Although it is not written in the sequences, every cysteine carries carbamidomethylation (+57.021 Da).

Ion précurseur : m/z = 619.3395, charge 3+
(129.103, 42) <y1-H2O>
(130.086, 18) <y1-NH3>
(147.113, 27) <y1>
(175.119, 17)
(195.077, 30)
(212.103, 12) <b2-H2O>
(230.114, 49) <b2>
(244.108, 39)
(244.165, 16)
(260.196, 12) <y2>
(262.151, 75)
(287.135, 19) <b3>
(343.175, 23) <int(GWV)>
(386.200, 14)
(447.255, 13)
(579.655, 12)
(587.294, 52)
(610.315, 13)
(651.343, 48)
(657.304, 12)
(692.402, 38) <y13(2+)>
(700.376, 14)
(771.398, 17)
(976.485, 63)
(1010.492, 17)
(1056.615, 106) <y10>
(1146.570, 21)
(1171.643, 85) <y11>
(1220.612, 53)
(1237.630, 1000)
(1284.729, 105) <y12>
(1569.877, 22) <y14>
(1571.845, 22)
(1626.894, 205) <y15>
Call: TQGWVLDGRVPSQATLK
ID confidence: 0.99
Elemental formula: C82H134N24O25
Monoisotopic mass: 1854.9952 Da
Precursor error: +0.8 ppm
Source protein: Tripeptidyl-peptidase 1 (NEMVEDRAFT_v1g242624, A7S3J9)
Location: 43-59
Organism: Nematostella vectensis

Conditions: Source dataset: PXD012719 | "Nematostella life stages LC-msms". Taxonomy: Nematostella vectensis. The peptides come from proteins digested with trypsin. Which instrument? Q Exactive. Fragment peaks have been charge-reduced to 1+ wherever their charge could be determined.